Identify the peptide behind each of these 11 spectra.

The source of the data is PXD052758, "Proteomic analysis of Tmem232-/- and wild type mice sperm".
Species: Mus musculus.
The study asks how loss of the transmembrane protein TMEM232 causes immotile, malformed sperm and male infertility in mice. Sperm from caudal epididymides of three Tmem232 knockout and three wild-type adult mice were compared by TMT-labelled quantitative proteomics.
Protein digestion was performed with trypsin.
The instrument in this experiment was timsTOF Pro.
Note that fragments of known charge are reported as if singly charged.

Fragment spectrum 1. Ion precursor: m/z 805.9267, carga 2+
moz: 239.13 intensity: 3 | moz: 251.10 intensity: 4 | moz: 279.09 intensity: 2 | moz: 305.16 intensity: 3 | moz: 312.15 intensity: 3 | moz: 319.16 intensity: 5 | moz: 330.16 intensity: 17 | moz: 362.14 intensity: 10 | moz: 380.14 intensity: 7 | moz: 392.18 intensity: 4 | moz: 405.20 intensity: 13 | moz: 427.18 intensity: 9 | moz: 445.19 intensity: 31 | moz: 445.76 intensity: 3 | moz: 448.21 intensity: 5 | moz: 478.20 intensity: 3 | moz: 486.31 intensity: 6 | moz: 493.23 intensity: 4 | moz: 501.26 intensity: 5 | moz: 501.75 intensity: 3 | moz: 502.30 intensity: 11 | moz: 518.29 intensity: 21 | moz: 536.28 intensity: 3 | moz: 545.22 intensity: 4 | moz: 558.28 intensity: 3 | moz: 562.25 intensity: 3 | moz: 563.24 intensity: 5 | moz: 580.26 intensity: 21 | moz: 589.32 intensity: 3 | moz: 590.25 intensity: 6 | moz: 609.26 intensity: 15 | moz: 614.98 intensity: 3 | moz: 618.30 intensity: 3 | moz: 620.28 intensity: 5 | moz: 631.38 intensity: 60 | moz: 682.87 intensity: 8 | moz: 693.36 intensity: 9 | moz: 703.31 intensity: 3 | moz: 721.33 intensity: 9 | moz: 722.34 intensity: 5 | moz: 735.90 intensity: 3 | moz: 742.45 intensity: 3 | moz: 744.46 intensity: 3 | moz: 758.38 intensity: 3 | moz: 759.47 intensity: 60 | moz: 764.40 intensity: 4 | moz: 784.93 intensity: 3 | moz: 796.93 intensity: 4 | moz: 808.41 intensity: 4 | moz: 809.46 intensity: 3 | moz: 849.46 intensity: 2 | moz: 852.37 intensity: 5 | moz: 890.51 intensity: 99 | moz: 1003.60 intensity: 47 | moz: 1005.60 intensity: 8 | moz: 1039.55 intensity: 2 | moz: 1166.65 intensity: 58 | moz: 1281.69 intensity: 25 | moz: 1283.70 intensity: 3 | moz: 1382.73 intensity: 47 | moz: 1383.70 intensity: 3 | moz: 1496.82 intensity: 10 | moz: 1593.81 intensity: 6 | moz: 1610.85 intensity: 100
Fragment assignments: 405.20: y3, 518.29: y4, 631.38: y5, 759.47: y6, 890.51: y7, 445.76: y7++, 1003.60: y8, 502.30: y8++, 1166.65: y9, 1281.69: y10, 1382.73: y11, 330.16: b3, 445.19: b4, 721.33: b6, 852.37: b7, 501.26: y4-NH3, 742.45: y6-NH3, 682.87: y11-H2O++, 312.15: b3-H2O, 427.18: b4-H2O, 590.25: b5-H2O, 796.93: precursor-H2O++, 1610.85: precursor, 392.18: int DYL, 486.31: int LMKI, 493.23: int LTDY
Interpretation: DLTDYLMKILTER, 0.99
Cleavages seen: 9 of 12
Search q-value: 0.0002

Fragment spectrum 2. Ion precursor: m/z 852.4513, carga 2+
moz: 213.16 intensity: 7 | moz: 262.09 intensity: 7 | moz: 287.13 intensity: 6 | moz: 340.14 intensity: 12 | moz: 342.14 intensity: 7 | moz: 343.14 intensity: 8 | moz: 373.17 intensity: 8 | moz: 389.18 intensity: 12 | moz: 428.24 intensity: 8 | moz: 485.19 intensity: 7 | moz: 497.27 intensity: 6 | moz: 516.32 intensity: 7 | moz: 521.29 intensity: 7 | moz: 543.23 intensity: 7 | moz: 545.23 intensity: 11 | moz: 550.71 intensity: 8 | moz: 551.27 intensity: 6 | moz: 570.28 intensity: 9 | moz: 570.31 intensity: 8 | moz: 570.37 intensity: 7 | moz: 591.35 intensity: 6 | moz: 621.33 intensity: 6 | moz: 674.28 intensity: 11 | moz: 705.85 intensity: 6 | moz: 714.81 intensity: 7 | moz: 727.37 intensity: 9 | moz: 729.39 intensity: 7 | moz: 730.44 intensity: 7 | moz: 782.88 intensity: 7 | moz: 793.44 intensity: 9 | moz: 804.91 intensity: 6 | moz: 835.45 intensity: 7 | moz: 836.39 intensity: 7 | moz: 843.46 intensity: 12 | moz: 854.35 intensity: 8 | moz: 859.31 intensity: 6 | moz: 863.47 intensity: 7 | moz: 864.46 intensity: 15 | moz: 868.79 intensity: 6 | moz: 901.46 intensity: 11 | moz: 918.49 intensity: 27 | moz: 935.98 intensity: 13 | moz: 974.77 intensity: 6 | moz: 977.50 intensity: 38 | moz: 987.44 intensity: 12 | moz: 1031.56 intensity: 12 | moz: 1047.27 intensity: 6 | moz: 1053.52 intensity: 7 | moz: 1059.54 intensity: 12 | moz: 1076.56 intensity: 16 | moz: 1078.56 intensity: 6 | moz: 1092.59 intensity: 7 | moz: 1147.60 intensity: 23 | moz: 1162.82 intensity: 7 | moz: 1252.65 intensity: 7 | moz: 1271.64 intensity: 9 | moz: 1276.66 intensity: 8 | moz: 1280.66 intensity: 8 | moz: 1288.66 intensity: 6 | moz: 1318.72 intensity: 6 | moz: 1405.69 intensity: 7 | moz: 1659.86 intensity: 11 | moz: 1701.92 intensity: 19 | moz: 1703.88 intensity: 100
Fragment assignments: 516.32: y4, 863.47: y7, 977.50: y8, 1076.56: y9, 1147.60: y10, 1276.66: y11, 1405.69: y12, 428.24: b4, 1059.54: b10, 843.46: precursor-H2O++, 1703.88: precursor
Interpretation: GKIEEAVNAFEELVR, 0.99
Cleavages seen: 8 of 14
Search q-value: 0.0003
Organism: Mus musculus

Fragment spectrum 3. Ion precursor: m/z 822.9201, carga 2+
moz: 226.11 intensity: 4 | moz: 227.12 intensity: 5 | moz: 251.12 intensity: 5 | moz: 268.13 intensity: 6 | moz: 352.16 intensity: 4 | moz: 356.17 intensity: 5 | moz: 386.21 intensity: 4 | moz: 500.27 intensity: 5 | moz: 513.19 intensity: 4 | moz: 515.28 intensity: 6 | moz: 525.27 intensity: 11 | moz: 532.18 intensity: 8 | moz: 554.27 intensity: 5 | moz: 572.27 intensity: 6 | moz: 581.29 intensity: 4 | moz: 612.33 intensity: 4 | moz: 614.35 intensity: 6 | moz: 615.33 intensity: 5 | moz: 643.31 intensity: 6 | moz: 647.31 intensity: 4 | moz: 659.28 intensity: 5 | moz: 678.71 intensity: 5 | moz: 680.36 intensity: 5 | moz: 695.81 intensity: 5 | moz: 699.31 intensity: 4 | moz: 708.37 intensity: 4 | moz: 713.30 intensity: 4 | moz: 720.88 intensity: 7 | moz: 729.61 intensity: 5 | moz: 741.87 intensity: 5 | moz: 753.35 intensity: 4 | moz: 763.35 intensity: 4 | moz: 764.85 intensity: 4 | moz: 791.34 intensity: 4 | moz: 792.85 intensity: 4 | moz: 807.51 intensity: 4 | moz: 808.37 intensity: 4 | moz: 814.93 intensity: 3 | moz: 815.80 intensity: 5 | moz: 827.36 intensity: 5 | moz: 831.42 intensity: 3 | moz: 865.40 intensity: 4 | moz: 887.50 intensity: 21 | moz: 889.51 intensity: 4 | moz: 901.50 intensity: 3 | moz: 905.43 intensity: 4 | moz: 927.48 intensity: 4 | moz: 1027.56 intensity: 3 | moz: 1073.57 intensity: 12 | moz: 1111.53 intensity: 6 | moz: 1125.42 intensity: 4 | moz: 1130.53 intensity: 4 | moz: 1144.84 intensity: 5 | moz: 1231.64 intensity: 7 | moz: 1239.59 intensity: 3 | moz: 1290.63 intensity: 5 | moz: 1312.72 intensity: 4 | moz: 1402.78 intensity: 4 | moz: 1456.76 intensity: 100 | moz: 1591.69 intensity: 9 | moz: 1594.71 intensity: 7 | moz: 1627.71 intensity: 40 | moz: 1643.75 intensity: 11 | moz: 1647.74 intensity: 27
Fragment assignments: 614.35: y6, 887.50: y9, 1073.57: y10, 1231.64: y12, 680.36: y14++, 1456.76: y15, 572.27: b7, 1130.53: b12, 268.13: b3-H2O, 827.36: b9-H2O
Interpretation: TSPAGGTWSSVVSGVPR, 0.90
Cleavages seen: 7 of 16
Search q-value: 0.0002
Organism: Mus musculus

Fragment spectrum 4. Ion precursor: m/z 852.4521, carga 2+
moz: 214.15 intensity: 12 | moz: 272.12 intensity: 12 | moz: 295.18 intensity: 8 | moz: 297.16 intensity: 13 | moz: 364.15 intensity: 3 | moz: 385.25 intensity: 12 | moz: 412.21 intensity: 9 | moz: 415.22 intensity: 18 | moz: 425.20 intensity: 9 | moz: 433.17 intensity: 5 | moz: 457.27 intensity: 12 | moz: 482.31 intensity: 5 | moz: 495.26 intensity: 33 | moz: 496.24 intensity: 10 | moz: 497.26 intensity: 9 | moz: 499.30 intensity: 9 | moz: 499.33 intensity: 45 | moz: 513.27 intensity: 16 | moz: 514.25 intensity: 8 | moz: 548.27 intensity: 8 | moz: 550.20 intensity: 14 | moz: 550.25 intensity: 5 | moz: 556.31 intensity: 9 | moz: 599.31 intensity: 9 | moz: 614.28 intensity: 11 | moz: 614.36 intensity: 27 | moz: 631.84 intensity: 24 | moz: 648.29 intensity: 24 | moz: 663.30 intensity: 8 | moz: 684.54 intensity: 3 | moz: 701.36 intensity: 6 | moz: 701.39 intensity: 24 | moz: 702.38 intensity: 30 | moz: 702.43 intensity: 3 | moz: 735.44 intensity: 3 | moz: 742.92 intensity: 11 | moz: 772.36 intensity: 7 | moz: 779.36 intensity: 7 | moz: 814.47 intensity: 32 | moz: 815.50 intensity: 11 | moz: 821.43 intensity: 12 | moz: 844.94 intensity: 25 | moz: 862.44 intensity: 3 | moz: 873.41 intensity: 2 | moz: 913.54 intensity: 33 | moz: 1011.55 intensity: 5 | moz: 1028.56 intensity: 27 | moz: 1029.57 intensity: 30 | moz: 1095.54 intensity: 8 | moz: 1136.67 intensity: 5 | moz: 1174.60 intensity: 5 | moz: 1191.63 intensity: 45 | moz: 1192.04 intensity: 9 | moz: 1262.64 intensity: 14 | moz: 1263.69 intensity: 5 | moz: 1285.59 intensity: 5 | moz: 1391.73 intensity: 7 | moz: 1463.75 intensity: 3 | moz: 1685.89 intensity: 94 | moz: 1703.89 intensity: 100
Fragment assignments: 499.33: y4, 614.36: y5, 701.39: y6, 814.47: y7, 913.54: y8, 457.27: y8++, 1028.56: y9, 1191.63: y10, 631.84: y11++, 1391.73: y12, 513.27: b5, 385.25: y3-NH3, 482.31: y4-NH3, 1011.55: y9-NH3, 1174.60: y10-NH3, 295.18: b3-H2O, 425.20: b4-NH3, 495.26: b5-H2O, 496.24: b5-NH3, 873.41: b8-NH3, 1285.59: b12-NH3, 1703.89: precursor, 272.12: int AEA, 364.15: int EAY
Interpretation: QIAEAYDVLSDPVKR, 0.99
Cleavages seen: 9 of 14
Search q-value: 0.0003
Organism: Mus musculus

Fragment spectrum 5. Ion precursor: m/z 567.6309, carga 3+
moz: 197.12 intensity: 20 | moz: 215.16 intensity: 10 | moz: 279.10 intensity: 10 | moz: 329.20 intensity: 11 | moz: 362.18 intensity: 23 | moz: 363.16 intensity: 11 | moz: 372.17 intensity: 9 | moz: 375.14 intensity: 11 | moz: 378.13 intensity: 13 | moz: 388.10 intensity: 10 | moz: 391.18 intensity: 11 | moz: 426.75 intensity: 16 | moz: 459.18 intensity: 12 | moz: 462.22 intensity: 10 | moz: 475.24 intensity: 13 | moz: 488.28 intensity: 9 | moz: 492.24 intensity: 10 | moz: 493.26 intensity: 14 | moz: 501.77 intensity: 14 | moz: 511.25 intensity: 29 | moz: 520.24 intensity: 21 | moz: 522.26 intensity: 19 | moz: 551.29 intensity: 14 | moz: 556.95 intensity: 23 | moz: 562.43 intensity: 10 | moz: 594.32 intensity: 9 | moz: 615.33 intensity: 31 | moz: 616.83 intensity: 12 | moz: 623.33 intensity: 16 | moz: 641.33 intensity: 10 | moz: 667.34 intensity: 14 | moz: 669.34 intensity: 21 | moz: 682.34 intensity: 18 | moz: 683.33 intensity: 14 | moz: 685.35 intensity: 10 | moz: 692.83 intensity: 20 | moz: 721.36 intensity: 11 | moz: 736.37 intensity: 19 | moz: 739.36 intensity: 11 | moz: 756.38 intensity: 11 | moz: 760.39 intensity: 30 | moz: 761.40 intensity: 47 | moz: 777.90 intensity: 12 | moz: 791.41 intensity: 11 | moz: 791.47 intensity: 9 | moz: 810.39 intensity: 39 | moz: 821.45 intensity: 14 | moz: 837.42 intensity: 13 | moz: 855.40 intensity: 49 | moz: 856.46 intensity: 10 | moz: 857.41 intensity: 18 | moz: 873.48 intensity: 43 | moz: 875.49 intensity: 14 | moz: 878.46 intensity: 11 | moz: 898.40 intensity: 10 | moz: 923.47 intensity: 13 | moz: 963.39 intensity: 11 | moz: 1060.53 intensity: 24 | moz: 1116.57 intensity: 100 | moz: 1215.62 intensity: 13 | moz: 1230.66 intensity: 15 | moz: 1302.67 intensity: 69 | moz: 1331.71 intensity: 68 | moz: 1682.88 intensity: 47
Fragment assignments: 623.33: y5, 760.39: y6, 873.48: y7, 1116.57: y9, 615.33: y10++, 777.90: b13++, 492.24: y4-H2O, 856.46: y7-NH3, 721.36: y12-H2O++, 682.34: b6-H2O, 683.33: b6-NH3, 810.39: b7-H2O, 923.47: b8-H2O, 1060.53: b9-H2O, 1302.67: b11-H2O
Interpretation: QLETIDQLHLEYAK, 0.90
Cleavages seen: 6 of 13
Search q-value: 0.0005
Organism: Mus musculus

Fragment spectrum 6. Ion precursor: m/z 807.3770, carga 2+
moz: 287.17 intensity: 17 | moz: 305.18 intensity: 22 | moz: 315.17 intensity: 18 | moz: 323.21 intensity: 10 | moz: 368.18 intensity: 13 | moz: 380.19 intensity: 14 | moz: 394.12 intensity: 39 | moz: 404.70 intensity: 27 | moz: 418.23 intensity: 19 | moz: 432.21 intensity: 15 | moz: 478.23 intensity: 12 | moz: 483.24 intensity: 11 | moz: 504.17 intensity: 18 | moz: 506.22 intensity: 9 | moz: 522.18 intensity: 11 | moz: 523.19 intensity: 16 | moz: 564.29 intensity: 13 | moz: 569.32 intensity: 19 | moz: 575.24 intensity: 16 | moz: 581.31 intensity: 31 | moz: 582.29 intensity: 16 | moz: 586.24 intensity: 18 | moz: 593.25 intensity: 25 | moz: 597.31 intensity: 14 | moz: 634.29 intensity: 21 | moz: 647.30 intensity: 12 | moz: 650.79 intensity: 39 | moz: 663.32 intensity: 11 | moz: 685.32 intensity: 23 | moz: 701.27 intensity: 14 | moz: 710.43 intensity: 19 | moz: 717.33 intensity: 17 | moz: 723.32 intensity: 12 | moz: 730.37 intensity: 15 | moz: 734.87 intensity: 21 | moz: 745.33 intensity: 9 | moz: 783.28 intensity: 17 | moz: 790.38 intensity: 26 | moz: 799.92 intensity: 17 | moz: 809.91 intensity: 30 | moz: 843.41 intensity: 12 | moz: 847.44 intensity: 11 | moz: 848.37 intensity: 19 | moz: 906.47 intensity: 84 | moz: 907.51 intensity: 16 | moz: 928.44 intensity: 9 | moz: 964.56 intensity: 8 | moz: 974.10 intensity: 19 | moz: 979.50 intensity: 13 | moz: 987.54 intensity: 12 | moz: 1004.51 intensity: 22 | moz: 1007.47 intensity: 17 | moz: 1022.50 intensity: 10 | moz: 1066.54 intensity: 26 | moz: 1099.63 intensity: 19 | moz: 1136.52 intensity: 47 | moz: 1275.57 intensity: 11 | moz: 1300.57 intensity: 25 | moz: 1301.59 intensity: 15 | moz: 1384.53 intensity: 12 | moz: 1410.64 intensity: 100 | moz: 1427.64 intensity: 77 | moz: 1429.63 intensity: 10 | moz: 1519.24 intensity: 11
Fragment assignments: 418.23: y3, 581.31: y4, 906.47: y7, 1136.52: y9, 1427.64: y11, 315.17: b3, 478.23: b4, 593.25: b5, 790.38: y6-NH3, 1410.64: y11-NH3, 575.24: b5-H2O, 287.17: a3, 394.12: int YDD
Interpretation: SVQYDDVPEYKDR, 0.99
Cleavages seen: 7 of 12
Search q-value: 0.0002
Organism: Mus musculus

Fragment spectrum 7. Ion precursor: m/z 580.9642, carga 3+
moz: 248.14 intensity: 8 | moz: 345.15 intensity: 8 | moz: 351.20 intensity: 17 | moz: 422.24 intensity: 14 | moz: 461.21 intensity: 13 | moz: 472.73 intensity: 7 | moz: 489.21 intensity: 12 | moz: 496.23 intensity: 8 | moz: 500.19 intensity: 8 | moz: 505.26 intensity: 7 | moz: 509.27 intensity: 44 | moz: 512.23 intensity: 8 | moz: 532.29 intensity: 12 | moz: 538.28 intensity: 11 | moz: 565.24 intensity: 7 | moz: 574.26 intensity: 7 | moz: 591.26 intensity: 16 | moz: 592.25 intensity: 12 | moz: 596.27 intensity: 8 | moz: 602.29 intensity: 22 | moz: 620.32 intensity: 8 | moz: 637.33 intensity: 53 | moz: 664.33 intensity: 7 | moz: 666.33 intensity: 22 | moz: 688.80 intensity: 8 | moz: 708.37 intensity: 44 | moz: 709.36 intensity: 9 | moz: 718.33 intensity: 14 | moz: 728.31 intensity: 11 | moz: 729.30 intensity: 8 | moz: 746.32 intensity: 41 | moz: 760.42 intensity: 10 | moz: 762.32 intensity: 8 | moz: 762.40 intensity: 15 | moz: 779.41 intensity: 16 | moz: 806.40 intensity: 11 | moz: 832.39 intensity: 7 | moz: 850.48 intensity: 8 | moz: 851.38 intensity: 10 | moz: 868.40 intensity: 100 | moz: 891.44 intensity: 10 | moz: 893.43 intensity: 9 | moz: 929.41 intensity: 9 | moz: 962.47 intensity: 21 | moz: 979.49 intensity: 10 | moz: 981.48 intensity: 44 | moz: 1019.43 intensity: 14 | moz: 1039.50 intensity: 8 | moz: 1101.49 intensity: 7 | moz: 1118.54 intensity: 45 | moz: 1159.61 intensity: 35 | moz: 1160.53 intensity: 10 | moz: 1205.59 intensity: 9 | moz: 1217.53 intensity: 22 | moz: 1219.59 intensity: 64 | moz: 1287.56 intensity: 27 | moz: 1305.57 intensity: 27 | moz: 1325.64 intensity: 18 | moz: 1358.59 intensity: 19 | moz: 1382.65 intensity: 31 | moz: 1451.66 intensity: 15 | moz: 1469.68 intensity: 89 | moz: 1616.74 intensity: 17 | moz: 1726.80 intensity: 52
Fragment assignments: 538.28: y4, 666.33: y5, 779.41: y6, 979.49: y8, 532.29: b4, 762.40: b6, 891.44: b7, 962.47: b8, 472.73: b8-H2O++
Interpretation: RVFEMVEALQEHPR, 0.90
Cleavages seen: 6 of 13
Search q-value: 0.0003
Organism: Mus musculus

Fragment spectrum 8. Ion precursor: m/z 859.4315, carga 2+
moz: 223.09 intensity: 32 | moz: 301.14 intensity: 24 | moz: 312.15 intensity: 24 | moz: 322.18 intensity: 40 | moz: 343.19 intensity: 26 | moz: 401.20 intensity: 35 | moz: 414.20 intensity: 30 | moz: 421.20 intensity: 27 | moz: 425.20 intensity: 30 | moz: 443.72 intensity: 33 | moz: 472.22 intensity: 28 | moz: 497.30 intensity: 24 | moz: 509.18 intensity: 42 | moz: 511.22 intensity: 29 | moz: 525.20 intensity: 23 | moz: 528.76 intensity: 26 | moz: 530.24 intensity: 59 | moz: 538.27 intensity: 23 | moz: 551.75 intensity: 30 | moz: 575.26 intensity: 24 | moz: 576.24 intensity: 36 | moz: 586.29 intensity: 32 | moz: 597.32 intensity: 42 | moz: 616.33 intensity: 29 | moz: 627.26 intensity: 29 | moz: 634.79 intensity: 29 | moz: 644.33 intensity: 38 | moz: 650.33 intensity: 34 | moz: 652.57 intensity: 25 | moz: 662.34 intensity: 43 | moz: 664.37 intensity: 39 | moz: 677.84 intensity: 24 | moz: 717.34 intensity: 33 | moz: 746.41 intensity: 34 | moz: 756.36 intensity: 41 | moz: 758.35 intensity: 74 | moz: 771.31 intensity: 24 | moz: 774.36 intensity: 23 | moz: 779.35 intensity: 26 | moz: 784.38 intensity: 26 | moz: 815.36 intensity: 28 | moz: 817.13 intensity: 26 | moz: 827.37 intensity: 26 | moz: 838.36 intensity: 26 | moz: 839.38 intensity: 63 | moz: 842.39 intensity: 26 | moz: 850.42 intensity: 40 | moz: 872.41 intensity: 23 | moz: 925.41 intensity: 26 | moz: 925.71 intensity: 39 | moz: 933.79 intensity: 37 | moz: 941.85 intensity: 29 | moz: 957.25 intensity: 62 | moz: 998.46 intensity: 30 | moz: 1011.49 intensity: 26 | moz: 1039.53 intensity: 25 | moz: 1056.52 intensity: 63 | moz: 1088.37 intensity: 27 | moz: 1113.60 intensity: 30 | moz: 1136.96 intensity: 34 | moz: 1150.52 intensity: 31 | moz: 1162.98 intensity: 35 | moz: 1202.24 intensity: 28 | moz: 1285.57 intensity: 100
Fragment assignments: 662.34: y6, 401.20: b4, 530.24: b5, 758.35: b7, 872.41: b8, 1056.52: b10, 1285.57: b12, 644.33: y6-H2O, 925.41: b9-H2O, 850.42: precursor-H2O++, 414.20: int LDNA
Interpretation: AISEELDNALNDITSL, 0.90
Cleavages seen: 6 of 15
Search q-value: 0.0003
Organism: Mus musculus

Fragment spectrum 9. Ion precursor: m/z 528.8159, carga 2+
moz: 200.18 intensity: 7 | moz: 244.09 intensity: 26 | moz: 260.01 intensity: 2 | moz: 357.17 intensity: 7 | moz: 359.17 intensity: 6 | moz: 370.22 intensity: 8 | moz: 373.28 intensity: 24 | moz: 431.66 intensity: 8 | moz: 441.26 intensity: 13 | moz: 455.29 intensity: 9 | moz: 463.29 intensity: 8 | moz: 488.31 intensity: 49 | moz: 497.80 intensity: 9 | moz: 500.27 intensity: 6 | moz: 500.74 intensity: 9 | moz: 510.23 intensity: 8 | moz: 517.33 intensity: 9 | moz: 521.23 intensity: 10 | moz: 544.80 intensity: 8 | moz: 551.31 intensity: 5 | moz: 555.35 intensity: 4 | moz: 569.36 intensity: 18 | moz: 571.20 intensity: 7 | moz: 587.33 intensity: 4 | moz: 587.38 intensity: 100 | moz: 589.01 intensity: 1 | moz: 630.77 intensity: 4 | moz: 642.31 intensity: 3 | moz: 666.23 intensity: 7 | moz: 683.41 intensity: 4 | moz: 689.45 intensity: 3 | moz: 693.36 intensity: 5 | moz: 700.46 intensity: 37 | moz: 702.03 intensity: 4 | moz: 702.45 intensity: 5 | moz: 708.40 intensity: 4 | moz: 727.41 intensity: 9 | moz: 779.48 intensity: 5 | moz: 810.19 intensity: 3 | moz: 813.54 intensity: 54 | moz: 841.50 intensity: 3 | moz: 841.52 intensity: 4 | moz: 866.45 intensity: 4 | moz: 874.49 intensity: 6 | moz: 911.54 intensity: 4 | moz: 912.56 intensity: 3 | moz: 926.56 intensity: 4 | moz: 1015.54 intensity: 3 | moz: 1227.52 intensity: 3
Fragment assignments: 373.28: y3, 488.31: y4, 587.38: y5, 700.46: y6, 813.54: y7, 244.09: b2, 357.17: b3, 569.36: y5-H2O, 551.31: b5-H2O
Interpretation: DQLIVDLLK, 0.99
Cleavages seen: 5 of 8
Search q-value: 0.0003
Organism: Mus musculus

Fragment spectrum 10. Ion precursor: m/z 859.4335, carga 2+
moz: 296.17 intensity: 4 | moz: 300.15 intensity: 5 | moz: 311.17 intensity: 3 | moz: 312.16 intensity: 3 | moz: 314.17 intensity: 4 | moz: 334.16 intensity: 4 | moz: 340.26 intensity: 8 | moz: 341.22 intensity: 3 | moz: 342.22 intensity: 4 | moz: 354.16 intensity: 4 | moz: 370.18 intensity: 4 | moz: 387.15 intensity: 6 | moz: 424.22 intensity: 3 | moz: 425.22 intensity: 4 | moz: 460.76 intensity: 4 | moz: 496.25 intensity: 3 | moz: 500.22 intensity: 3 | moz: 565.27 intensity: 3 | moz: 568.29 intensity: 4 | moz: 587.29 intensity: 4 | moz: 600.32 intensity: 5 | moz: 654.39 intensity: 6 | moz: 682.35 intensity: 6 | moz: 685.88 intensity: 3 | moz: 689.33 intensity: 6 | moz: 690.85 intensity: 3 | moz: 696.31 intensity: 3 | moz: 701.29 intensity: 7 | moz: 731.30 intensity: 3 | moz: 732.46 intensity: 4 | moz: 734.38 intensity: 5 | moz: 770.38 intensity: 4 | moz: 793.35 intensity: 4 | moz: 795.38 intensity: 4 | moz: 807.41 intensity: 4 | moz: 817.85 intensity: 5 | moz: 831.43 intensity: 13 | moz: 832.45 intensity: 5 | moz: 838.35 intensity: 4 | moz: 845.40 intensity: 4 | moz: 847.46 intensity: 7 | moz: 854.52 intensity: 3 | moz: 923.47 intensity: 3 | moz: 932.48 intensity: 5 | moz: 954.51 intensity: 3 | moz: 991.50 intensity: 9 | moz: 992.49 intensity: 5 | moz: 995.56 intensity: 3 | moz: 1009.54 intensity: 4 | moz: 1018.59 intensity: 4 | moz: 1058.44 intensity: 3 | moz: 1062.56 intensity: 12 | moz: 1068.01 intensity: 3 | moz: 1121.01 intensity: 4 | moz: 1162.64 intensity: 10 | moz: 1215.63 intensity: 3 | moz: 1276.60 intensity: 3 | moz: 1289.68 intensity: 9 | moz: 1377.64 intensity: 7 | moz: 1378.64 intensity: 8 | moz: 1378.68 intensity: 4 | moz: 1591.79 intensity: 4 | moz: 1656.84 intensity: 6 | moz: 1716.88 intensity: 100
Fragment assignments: 565.27: y5, 696.31: y6, 795.38: y7, 991.50: y9, 496.25: y9++, 1377.64: y13, 689.33: y13++, 341.22: b3, 1378.64: y13 13C
Interpretation: NLLPSSDPVVMEMASK, 0.90
Cleavages seen: 5 of 15
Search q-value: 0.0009
Organism: Mus musculus

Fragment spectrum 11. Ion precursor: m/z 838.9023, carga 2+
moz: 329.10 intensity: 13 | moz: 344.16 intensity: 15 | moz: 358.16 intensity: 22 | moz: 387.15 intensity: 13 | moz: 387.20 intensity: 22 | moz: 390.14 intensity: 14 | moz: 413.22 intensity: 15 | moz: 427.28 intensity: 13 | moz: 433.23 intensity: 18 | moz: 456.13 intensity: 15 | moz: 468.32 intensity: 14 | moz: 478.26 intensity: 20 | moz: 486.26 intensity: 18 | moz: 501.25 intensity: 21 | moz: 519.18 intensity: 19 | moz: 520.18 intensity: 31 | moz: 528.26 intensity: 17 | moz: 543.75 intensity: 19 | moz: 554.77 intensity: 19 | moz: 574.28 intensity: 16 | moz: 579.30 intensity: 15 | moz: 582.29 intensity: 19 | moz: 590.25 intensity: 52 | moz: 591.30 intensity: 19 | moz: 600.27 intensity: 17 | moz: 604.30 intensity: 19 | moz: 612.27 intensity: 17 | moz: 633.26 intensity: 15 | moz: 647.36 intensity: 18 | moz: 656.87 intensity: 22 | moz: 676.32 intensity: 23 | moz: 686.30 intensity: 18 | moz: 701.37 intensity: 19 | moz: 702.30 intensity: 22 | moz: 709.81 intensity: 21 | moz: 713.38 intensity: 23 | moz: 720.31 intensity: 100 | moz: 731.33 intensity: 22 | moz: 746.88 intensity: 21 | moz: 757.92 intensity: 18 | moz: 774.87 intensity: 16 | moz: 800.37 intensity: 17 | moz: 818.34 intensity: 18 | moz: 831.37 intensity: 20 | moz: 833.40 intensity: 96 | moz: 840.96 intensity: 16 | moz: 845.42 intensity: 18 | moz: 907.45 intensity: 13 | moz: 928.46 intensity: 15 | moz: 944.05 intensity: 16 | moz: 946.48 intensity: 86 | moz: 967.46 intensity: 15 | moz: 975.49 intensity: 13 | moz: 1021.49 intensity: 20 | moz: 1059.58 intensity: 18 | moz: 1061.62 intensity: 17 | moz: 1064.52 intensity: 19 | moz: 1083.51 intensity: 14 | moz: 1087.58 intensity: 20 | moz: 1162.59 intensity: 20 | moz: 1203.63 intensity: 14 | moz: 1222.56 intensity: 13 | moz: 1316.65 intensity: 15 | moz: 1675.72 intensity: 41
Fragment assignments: 720.31: y6, 833.40: y7, 946.48: y8, 1059.58: y9, 390.14: b3, 519.18: b4, 731.33: b6, 702.30: y6-H2O, 928.46: y8-H2O, 358.16: int EEV
Interpretation: MEEEVLLLEDQNSK, 0.90
Cleavages seen: 6 of 13
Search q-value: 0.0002
Organism: Mus musculus